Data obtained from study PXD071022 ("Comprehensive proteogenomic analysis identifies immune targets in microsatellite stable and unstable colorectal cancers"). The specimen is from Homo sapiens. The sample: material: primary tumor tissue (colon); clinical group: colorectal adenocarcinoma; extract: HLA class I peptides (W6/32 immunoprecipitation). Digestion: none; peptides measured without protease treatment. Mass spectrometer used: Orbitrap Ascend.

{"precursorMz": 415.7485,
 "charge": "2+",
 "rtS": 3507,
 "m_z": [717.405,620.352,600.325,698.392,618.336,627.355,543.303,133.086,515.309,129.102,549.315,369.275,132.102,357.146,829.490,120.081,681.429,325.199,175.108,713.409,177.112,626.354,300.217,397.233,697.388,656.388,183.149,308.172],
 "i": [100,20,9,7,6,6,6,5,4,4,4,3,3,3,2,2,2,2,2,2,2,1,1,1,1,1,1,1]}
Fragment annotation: 120.081 [F immonium], 175.108 [y2], 183.149 [a2], 325.199 [PAR internal], 543.303 [PARFA internal], 549.315 [y5], 600.325 [PARFAG internal], 620.352 [y6], 656.388 [b6], 713.409 [b7], 717.405 [y7]
Best candidate: IPARFAGV 0.99
Precursor error: +1.7 ppm
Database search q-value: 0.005
From protein: von Willebrand factor (VWF, P04275)
Taxon: Homo sapiens
Order not fixed by the main ion series: R4-A6